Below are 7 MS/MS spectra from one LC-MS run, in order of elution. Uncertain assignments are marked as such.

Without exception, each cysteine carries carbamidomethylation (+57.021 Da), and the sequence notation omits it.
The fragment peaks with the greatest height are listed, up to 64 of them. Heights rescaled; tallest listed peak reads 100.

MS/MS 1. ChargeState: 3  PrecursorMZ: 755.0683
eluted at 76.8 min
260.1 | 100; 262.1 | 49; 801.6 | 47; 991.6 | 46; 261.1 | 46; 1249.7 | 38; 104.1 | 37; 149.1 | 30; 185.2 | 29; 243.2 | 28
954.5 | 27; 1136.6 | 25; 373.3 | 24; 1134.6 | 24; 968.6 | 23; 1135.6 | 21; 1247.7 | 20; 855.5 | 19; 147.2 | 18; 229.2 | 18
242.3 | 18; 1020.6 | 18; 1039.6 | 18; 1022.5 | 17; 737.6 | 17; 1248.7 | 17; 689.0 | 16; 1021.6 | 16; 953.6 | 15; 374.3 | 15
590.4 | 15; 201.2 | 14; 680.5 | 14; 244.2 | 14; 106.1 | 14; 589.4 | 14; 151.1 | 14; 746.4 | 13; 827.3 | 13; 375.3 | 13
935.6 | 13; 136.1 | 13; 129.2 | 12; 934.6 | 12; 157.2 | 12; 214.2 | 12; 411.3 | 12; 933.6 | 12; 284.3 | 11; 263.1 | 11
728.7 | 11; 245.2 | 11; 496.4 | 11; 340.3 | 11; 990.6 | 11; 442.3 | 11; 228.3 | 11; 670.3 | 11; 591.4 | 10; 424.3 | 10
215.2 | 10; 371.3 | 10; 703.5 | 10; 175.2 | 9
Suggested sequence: LAVCSMPLEASLPSHSVIVPR - 0.90
Explained peaks:
260.1 | 100 = unassigned; 262.1 | 49 = unassigned; 801.6 | 47 = y15++; 991.6 | 46 = y9+; 261.1 | 46 = unassigned; 1249.7 | 38 = unassigned; 104.1 | 37 = imm(M); 149.1 | 30 = unassigned; 185.2 | 29 = b2+; 243.2 | 28 = unassigned
954.5 | 27 = unassigned; 1136.6 | 25 = unassigned; 373.3 | 24 = unassigned; 1134.6 | 24 = unassigned; 968.6 | 23 = unassigned; 1135.6 | 21 = unassigned; 1247.7 | 20 = unassigned; 855.5 | 19 = unassigned; 147.2 | 18 = unassigned; 229.2 | 18 = unassigned
242.3 | 18 = unassigned; 1020.6 | 18 = unassigned; 1039.6 | 18 = unassigned; 1022.5 | 17 = unassigned; 737.6 | 17 = unassigned; 1248.7 | 17 = unassigned; 689.0 | 16 = unassigned; 1021.6 | 16 = unassigned; 953.6 | 15 = unassigned; 374.3 | 15 = unassigned
590.4 | 15 = unassigned; 201.2 | 14 = unassigned; 680.5 | 14 = unassigned; 244.2 | 14 = unassigned; 106.1 | 14 = unassigned; 589.4 | 14 = unassigned; 151.1 | 14 = unassigned; 746.4 | 13 = unassigned; 827.3 | 13 = unassigned; 375.3 | 13 = unassigned
935.6 | 13 = unassigned; 136.1 | 13 = unassigned; 129.2 | 12 = unassigned; 934.6 | 12 = unassigned; 157.2 | 12 = a2+ or y1-H2O+; 214.2 | 12 = unassigned; 411.3 | 12 = unassigned; 933.6 | 12 = unassigned; 284.3 | 11 = b3+; 263.1 | 11 = unassigned
728.7 | 11 = unassigned; 245.2 | 11 = unassigned; 496.4 | 11 = y9++ or y14-H2O+++; 340.3 | 11 = unassigned; 990.6 | 11 = y18++; 442.3 | 11 = unassigned; 228.3 | 11 = unassigned; 670.3 | 11 = y6+; 591.4 | 10 = unassigned; 424.3 | 10 = unassigned
215.2 | 10 = unassigned; 371.3 | 10 = y3+; 703.5 | 10 = unassigned; 175.2 | 9 = y1+

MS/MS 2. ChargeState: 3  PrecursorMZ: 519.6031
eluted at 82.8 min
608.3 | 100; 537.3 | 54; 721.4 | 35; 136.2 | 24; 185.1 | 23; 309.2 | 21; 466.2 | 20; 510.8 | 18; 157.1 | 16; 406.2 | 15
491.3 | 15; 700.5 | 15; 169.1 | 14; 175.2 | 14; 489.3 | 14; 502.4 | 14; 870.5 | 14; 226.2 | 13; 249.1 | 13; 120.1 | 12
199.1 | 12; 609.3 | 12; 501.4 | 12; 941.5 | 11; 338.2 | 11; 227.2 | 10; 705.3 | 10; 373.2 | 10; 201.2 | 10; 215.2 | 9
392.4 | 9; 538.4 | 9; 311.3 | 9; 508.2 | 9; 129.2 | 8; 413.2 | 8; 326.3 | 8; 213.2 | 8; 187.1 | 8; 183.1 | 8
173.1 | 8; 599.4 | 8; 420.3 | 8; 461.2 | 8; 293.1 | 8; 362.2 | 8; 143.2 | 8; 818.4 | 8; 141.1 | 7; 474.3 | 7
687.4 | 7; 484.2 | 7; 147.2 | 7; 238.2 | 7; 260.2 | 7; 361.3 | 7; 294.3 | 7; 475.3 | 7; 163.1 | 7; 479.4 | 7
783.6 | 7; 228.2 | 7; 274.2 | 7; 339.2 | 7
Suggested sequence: ETLYESLLAAQYR - 0.99
Explained peaks:
608.3 | 100 = y5+; 537.3 | 54 = y4+; 721.4 | 35 = y6+; 136.2 | 24 = imm(Y); 185.1 | 23 = unassigned; 309.2 | 21 = unassigned; 466.2 | 20 = y3+; 510.8 | 18 = b9++; 157.1 | 16 = y1-H2O+; 406.2 | 15 = unassigned
491.3 | 15 = unassigned; 700.5 | 15 = unassigned; 169.1 | 14 = unassigned; 175.2 | 14 = y1+; 489.3 | 14 = unassigned; 502.4 | 14 = unassigned; 870.5 | 14 = unassigned; 226.2 | 13 = unassigned; 249.1 | 13 = unassigned; 120.1 | 12 = unassigned
199.1 | 12 = unassigned; 609.3 | 12 = y5+ iso1; 501.4 | 12 = unassigned; 941.5 | 11 = unassigned; 338.2 | 11 = y2+; 227.2 | 10 = unassigned; 705.3 | 10 = b6-H2O+ or y12-H2O++; 373.2 | 10 = unassigned; 201.2 | 10 = unassigned; 215.2 | 9 = unassigned
392.4 | 9 = unassigned; 538.4 | 9 = y4+ iso1; 311.3 | 9 = unassigned; 508.2 | 9 = unassigned; 129.2 | 8 = unassigned; 413.2 | 8 = unassigned; 326.3 | 8 = unassigned; 213.2 | 8 = b2-H2O+; 187.1 | 8 = unassigned; 183.1 | 8 = unassigned
173.1 | 8 = unassigned; 599.4 | 8 = unassigned; 420.3 | 8 = unassigned; 461.2 | 8 = y8++; 293.1 | 8 = unassigned; 362.2 | 8 = b6++; 143.2 | 8 = unassigned; 818.4 | 8 = b7-H2O+; 141.1 | 7 = unassigned; 474.3 | 7 = unassigned
687.4 | 7 = unassigned; 484.2 | 7 = unassigned; 147.2 | 7 = unassigned; 238.2 | 7 = unassigned; 260.2 | 7 = unassigned; 361.3 | 7 = y6++; 294.3 | 7 = unassigned; 475.3 | 7 = unassigned; 163.1 | 7 = unassigned; 479.4 | 7 = unassigned
783.6 | 7 = unassigned; 228.2 | 7 = unassigned; 274.2 | 7 = unassigned; 339.2 | 7 = unassigned

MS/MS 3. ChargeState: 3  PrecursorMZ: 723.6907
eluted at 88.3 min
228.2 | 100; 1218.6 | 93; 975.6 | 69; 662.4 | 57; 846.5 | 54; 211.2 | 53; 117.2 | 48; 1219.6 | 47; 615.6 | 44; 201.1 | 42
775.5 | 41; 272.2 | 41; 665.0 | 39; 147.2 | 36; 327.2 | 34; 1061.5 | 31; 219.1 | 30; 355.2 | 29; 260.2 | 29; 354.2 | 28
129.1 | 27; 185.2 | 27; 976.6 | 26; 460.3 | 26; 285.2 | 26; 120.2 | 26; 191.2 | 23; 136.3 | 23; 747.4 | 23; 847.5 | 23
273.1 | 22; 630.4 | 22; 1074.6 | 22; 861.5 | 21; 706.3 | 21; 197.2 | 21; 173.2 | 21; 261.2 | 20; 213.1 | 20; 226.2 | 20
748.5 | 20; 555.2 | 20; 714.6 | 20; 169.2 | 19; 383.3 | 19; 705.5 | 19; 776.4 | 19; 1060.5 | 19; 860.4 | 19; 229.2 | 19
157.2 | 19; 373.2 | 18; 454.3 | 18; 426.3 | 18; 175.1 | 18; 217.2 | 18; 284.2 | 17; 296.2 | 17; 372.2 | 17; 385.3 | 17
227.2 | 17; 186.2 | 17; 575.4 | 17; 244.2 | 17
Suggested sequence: SMISPVVCSNSDDFSALVIK - 0.90
Explained peaks:
228.2 | 100 = unassigned; 1218.6 | 93 = unassigned; 975.6 | 69 = unassigned; 662.4 | 57 = unassigned; 846.5 | 54 = unassigned; 211.2 | 53 = unassigned; 117.2 | 48 = unassigned; 1219.6 | 47 = unassigned; 615.6 | 44 = unassigned; 201.1 | 42 = b2-H2O+
775.5 | 41 = unassigned; 272.2 | 41 = y5++; 665.0 | 39 = unassigned; 147.2 | 36 = y1+; 327.2 | 34 = unassigned; 1061.5 | 31 = unassigned; 219.1 | 30 = b2+; 355.2 | 29 = unassigned; 260.2 | 29 = y2+; 354.2 | 28 = unassigned
129.1 | 27 = y1-H2O+; 185.2 | 27 = unassigned; 976.6 | 26 = unassigned; 460.3 | 26 = unassigned; 285.2 | 26 = unassigned; 120.2 | 26 = imm(F); 191.2 | 23 = a2+; 136.3 | 23 = unassigned; 747.4 | 23 = unassigned; 847.5 | 23 = unassigned
273.1 | 22 = unassigned; 630.4 | 22 = y6+; 1074.6 | 22 = unassigned; 861.5 | 21 = unassigned; 706.3 | 21 = unassigned; 197.2 | 21 = unassigned; 173.2 | 21 = unassigned; 261.2 | 20 = unassigned; 213.1 | 20 = unassigned; 226.2 | 20 = unassigned
748.5 | 20 = unassigned; 555.2 | 20 = unassigned; 714.6 | 20 = b7+; 169.2 | 19 = unassigned; 383.3 | 19 = unassigned; 705.5 | 19 = unassigned; 776.4 | 19 = unassigned; 1060.5 | 19 = unassigned; 860.4 | 19 = unassigned; 229.2 | 19 = unassigned
157.2 | 19 = unassigned; 373.2 | 18 = unassigned; 454.3 | 18 = y4-H2O+; 426.3 | 18 = unassigned; 175.1 | 18 = unassigned; 217.2 | 18 = unassigned; 284.2 | 17 = unassigned; 296.2 | 17 = unassigned; 372.2 | 17 = unassigned; 385.3 | 17 = unassigned
227.2 | 17 = unassigned; 186.2 | 17 = unassigned; 575.4 | 17 = unassigned; 244.2 | 17 = unassigned

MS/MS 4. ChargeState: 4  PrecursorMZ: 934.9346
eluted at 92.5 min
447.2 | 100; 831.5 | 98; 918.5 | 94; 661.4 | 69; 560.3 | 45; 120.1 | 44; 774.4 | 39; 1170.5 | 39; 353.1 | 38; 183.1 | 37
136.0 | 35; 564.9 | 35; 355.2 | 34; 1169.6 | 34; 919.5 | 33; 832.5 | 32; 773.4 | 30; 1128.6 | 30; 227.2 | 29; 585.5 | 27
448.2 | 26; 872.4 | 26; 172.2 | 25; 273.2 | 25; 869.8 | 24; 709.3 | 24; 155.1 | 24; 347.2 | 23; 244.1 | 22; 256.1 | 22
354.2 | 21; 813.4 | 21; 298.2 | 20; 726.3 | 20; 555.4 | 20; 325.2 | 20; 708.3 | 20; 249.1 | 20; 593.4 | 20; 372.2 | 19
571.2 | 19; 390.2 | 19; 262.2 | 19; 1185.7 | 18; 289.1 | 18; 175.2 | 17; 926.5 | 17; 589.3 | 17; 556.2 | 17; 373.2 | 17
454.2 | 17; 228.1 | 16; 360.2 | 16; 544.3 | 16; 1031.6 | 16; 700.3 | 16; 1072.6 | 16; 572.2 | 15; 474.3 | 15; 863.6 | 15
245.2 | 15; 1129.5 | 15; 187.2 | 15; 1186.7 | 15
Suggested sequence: GNM[Oxidation]PEQVPEHM[Oxidation]ASLWGDYTFNDGPLSGLTLGTGGR - 0.90
Explained peaks:
447.2 | 100 = y5+; 831.5 | 98 = y9+; 918.5 | 94 = y10+; 661.4 | 69 = y7+; 560.3 | 45 = y6+; 120.1 | 44 = imm(F); 774.4 | 39 = y8+; 1170.5 | 39 = unassigned; 353.1 | 38 = unassigned; 183.1 | 37 = unassigned
136.0 | 35 = imm(Y); 564.9 | 35 = y12++; 355.2 | 34 = unassigned; 1169.6 | 34 = unassigned; 919.5 | 33 = y10+ iso1; 832.5 | 32 = y9+ iso1; 773.4 | 30 = unassigned; 1128.6 | 30 = y12+; 227.2 | 29 = unassigned; 585.5 | 27 = unassigned
448.2 | 26 = y5+ iso1; 872.4 | 26 = unassigned; 172.2 | 25 = b2+; 273.2 | 25 = unassigned; 869.8 | 24 = unassigned; 709.3 | 24 = unassigned; 155.1 | 24 = b2-NH3+; 347.2 | 23 = unassigned; 244.1 | 22 = unassigned; 256.1 | 22 = unassigned
354.2 | 21 = unassigned; 813.4 | 21 = y9-H2O+; 298.2 | 20 = unassigned; 726.3 | 20 = unassigned; 555.4 | 20 = unassigned; 325.2 | 20 = unassigned; 708.3 | 20 = unassigned; 249.1 | 20 = unassigned; 593.4 | 20 = y13++; 372.2 | 19 = y4-H2O+
571.2 | 19 = unassigned; 390.2 | 19 = y4+; 262.2 | 19 = unassigned; 1185.7 | 18 = y13+; 289.1 | 18 = y3+; 175.2 | 17 = y1+; 926.5 | 17 = unassigned; 589.3 | 17 = unassigned; 556.2 | 17 = unassigned; 373.2 | 17 = unassigned
454.2 | 17 = unassigned; 228.1 | 16 = unassigned; 360.2 | 16 = unassigned; 544.3 | 16 = unassigned; 1031.6 | 16 = y11+; 700.3 | 16 = unassigned; 1072.6 | 16 = unassigned; 572.2 | 15 = unassigned; 474.3 | 15 = unassigned; 863.6 | 15 = unassigned
245.2 | 15 = unassigned; 1129.5 | 15 = y12+ iso1; 187.2 | 15 = unassigned; 1186.7 | 15 = y13+ iso1

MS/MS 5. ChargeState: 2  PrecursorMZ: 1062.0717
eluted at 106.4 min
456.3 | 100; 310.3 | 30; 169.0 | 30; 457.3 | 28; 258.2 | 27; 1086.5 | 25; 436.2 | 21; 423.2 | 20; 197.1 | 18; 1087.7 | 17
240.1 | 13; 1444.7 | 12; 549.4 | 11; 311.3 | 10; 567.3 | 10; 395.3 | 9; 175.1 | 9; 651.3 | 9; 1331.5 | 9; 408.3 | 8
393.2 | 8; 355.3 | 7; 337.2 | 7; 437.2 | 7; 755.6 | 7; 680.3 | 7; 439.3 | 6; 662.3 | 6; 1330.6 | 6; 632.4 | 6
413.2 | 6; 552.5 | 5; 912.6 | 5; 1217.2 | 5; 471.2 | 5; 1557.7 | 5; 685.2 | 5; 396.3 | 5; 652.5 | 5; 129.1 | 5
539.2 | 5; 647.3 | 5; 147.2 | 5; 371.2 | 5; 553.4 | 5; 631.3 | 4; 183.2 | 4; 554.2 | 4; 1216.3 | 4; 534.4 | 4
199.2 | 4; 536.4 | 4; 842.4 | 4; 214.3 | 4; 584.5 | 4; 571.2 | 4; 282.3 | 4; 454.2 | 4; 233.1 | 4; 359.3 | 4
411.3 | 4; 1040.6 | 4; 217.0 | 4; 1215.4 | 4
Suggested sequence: EQPVLLLDEPFSALDPALR - 0.99
Explained peaks:
456.3 | 100 = y4+; 310.3 | 30 = unassigned; 169.0 | 30 = unassigned; 457.3 | 28 = y4+ iso1; 258.2 | 27 = b2+; 1086.5 | 25 = y10+; 436.2 | 21 = b4-H2O+; 423.2 | 20 = unassigned; 197.1 | 18 = unassigned; 1087.7 | 17 = y10+ iso1
240.1 | 13 = b2-H2O+; 1444.7 | 12 = unassigned; 549.4 | 11 = b5-H2O+; 311.3 | 10 = unassigned; 567.3 | 10 = b5+; 395.3 | 9 = unassigned; 175.1 | 9 = y1+; 651.3 | 9 = unassigned; 1331.5 | 9 = unassigned; 408.3 | 8 = unassigned
393.2 | 8 = unassigned; 355.3 | 7 = b3+; 337.2 | 7 = b3-H2O+; 437.2 | 7 = unassigned; 755.6 | 7 = y7+; 680.3 | 7 = b6+; 439.3 | 6 = y4-NH3+; 662.3 | 6 = b6-H2O+; 1330.6 | 6 = y12+; 632.4 | 6 = unassigned
413.2 | 6 = unassigned; 552.5 | 5 = unassigned; 912.6 | 5 = unassigned; 1217.2 | 5 = unassigned; 471.2 | 5 = unassigned; 1557.7 | 5 = unassigned; 685.2 | 5 = unassigned; 396.3 | 5 = unassigned; 652.5 | 5 = unassigned; 129.1 | 5 = unassigned
539.2 | 5 = a5+; 647.3 | 5 = unassigned; 147.2 | 5 = unassigned; 371.2 | 5 = unassigned; 553.4 | 5 = unassigned; 631.3 | 4 = unassigned; 183.2 | 4 = unassigned; 554.2 | 4 = unassigned; 1216.3 | 4 = unassigned; 534.4 | 4 = unassigned
199.2 | 4 = unassigned; 536.4 | 4 = unassigned; 842.4 | 4 = y8+; 214.3 | 4 = unassigned; 584.5 | 4 = unassigned; 571.2 | 4 = y5+; 282.3 | 4 = unassigned; 454.2 | 4 = b4+; 233.1 | 4 = unassigned; 359.3 | 4 = y3+
411.3 | 4 = unassigned; 1040.6 | 4 = unassigned; 217.0 | 4 = unassigned; 1215.4 | 4 = unassigned

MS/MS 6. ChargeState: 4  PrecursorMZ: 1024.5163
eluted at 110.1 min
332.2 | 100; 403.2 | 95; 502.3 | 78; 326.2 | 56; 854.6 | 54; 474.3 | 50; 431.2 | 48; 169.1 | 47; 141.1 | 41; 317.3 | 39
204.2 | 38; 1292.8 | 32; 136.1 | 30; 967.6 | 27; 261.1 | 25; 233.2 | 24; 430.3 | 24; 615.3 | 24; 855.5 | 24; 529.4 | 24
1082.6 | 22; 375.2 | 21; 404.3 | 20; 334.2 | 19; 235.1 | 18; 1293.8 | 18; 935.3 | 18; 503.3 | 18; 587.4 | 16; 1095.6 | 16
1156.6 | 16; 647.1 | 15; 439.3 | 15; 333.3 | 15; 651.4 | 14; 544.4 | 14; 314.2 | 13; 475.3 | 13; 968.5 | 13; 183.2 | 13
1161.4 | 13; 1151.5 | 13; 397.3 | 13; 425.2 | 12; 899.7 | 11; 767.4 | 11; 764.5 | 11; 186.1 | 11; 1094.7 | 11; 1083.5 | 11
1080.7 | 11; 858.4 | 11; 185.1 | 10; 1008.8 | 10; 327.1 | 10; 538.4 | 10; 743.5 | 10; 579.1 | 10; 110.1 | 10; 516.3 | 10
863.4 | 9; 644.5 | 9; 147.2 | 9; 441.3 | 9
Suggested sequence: APYAVIGDATEEQHLSLHDNHFDNQPIDLPLDVLLGK - 0.90
Explained peaks:
332.2 | 100 = b3+; 403.2 | 95 = b4+; 502.3 | 78 = b5+; 326.2 | 56 = unassigned; 854.6 | 54 = y8+; 474.3 | 50 = a5+; 431.2 | 48 = unassigned; 169.1 | 47 = b2+; 141.1 | 41 = a2+; 317.3 | 39 = y3+
204.2 | 38 = y2+; 1292.8 | 32 = y12+; 136.1 | 30 = imm(Y); 967.6 | 27 = y9+; 261.1 | 25 = unassigned; 233.2 | 24 = unassigned; 430.3 | 24 = y4+; 615.3 | 24 = b6+; 855.5 | 24 = y8+ iso1; 529.4 | 24 = y5+
1082.6 | 22 = unassigned; 375.2 | 21 = a4+; 404.3 | 20 = b4+ iso1; 334.2 | 19 = unassigned; 235.1 | 18 = unassigned; 1293.8 | 18 = y12+ iso1; 935.3 | 18 = unassigned; 503.3 | 18 = b5+ iso1; 587.4 | 16 = a6+; 1095.6 | 16 = unassigned
1156.6 | 16 = unassigned; 647.1 | 15 = y12++; 439.3 | 15 = unassigned; 333.3 | 15 = unassigned; 651.4 | 14 = unassigned; 544.4 | 14 = unassigned; 314.2 | 13 = b3-H2O+; 475.3 | 13 = unassigned; 968.5 | 13 = y9+ iso1; 183.2 | 13 = unassigned
1161.4 | 13 = unassigned; 1151.5 | 13 = b31+++; 397.3 | 13 = unassigned; 425.2 | 12 = unassigned; 899.7 | 11 = unassigned; 767.4 | 11 = b21+++ or y20+++; 764.5 | 11 = unassigned; 186.1 | 11 = y2-H2O+; 1094.7 | 11 = unassigned; 1083.5 | 11 = unassigned
1080.7 | 11 = unassigned; 858.4 | 11 = b9+; 185.1 | 10 = unassigned; 1008.8 | 10 = unassigned; 327.1 | 10 = unassigned; 538.4 | 10 = unassigned; 743.5 | 10 = unassigned; 579.1 | 10 = unassigned; 110.1 | 10 = imm(H); 516.3 | 10 = unassigned
863.4 | 9 = unassigned; 644.5 | 9 = y6+; 147.2 | 9 = y1+; 441.3 | 9 = unassigned

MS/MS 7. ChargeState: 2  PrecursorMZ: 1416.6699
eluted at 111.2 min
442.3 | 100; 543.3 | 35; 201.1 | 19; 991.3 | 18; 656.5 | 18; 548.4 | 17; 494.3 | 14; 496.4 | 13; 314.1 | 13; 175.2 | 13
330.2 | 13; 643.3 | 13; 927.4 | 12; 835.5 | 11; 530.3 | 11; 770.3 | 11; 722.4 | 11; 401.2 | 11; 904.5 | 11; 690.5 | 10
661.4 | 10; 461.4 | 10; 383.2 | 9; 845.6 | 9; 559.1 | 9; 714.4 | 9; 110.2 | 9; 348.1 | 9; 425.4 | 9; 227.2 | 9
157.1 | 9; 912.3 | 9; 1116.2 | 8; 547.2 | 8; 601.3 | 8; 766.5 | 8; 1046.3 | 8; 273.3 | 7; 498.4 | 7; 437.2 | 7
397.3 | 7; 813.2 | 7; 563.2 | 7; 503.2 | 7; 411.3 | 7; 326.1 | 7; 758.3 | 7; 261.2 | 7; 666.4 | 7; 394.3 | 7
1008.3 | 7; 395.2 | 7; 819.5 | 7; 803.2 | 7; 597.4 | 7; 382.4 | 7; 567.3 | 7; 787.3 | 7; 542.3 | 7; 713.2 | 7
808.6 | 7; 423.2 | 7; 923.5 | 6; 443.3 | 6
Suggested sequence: AEIFSLFAENNM[Oxidation]ELTDSTM[Oxidation]LTPGLR - 0.50; else AEIFSLFAENNM[Oxidation]ELTDSTM[Oxidation]LTPGIR - 0.50
Leucine and isoleucine cannot be told apart here.
Explained peaks for the first candidate:
442.3 | 100 = y4+; 543.3 | 35 = y5+; 201.1 | 19 = b2+; 991.3 | 18 = unassigned; 656.5 | 18 = y6+; 548.4 | 17 = b5+; 494.3 | 14 = unassigned; 496.4 | 13 = unassigned; 314.1 | 13 = b3+; 175.2 | 13 = y1+
330.2 | 13 = unassigned; 643.3 | 13 = b6-H2O+; 927.4 | 12 = unassigned; 835.5 | 11 = unassigned; 530.3 | 11 = b5-H2O+; 770.3 | 11 = unassigned; 722.4 | 11 = unassigned; 401.2 | 11 = unassigned; 904.5 | 11 = y8+; 690.5 | 10 = unassigned
661.4 | 10 = b6+; 461.4 | 10 = b4+; 383.2 | 9 = unassigned; 845.6 | 9 = unassigned; 559.1 | 9 = unassigned; 714.4 | 9 = unassigned; 110.2 | 9 = unassigned; 348.1 | 9 = unassigned; 425.4 | 9 = unassigned; 227.2 | 9 = unassigned
157.1 | 9 = y1-H2O+; 912.3 | 9 = unassigned; 1116.2 | 8 = unassigned; 547.2 | 8 = unassigned; 601.3 | 8 = unassigned; 766.5 | 8 = unassigned; 1046.3 | 8 = unassigned; 273.3 | 7 = unassigned; 498.4 | 7 = unassigned; 437.2 | 7 = unassigned
397.3 | 7 = unassigned; 813.2 | 7 = unassigned; 563.2 | 7 = unassigned; 503.2 | 7 = unassigned; 411.3 | 7 = unassigned; 326.1 | 7 = unassigned; 758.3 | 7 = unassigned; 261.2 | 7 = unassigned; 666.4 | 7 = unassigned; 394.3 | 7 = unassigned
1008.3 | 7 = unassigned; 395.2 | 7 = unassigned; 819.5 | 7 = unassigned; 803.2 | 7 = unassigned; 597.4 | 7 = unassigned; 382.4 | 7 = unassigned; 567.3 | 7 = unassigned; 787.3 | 7 = unassigned; 542.3 | 7 = unassigned; 713.2 | 7 = unassigned
808.6 | 7 = b7+; 423.2 | 7 = unassigned; 923.5 | 6 = unassigned; 443.3 | 6 = unassigned

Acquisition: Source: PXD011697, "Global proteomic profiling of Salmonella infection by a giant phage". enzyme=trypsin. Acquisition was done on Orbitrap Fusion Lumos. Fragment m/z values are accurate only to about 0.5.